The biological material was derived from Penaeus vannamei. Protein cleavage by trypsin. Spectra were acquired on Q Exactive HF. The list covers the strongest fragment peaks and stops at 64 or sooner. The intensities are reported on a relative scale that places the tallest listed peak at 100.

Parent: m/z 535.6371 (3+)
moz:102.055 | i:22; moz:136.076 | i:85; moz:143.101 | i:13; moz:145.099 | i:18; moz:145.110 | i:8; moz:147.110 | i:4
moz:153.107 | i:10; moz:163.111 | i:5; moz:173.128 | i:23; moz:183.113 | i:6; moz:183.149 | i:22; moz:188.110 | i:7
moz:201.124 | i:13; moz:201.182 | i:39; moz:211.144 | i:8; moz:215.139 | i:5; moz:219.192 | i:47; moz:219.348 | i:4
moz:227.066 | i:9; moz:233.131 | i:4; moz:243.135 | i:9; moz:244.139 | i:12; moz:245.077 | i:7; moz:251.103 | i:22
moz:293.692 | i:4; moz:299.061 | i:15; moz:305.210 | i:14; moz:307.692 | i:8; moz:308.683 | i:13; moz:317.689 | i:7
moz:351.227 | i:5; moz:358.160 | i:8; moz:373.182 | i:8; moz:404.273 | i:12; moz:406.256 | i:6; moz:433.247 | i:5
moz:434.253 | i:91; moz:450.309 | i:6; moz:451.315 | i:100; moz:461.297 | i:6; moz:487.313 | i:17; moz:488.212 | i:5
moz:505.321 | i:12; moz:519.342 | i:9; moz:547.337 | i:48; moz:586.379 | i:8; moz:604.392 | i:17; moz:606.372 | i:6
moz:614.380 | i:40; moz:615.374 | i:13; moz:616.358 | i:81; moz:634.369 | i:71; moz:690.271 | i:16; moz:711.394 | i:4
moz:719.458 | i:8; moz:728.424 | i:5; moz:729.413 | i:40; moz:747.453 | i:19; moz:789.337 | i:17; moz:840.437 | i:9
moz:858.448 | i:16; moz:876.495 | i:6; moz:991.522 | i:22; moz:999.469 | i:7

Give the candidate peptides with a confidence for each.
[+304.2054]-EISLEDYK[+304.2054] (firm, 99%)

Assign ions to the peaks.
y1: 451.32
b1: 434.25
immonium Y: 136.08
b3-H2O: 616.36
b3: 634.37
b2: 547.34
y2: 614.38
y3: 729.41
internal-IS-CO: 173.13
immonium E: 102.06
b6: 991.52
b4: 747.45
y4: 858.45
whole tag: 305.21
internal-IS: 201.12
internal-LE: 243.14
y4-H2O: 840.44
internal-ED-H2O: 227.07
a2: 519.34
y2++: 307.69
internal-LED: 358.16
a4: 719.46
internal-ED: 245.08
internal-IS-H2O: 183.11
b5: 876.50
a3: 606.37
a1: 406.26
internal-LE-CO: 215.14
y3-H2O: 711.39

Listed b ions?
b1, b2, b3, b4, b5 and b6.